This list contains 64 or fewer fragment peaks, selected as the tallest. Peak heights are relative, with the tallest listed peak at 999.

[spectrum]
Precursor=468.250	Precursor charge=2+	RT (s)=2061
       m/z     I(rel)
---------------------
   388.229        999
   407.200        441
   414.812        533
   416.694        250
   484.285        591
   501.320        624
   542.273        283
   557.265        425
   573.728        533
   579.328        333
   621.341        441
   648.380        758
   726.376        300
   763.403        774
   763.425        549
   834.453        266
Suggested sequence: TADFIVNR
ID confidence: confident
Modified residues: none | Elemental formula: C41H66N12O13 | Matched intensity: 50% | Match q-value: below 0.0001 | Observed mass: 934.485 Da | Order not fixed by the main ion series: V6-R8
Marked peaks: 388.229 is y3+, 501.320 is y4+, 648.380 is y5+, 763.403 is y6+, 834.453 is y7+, 484.285 is y4-NH3+

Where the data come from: Source species: Flavobacterium johnsoniae. Enzyme: trypsin. The instrument used was timsTOF Pro.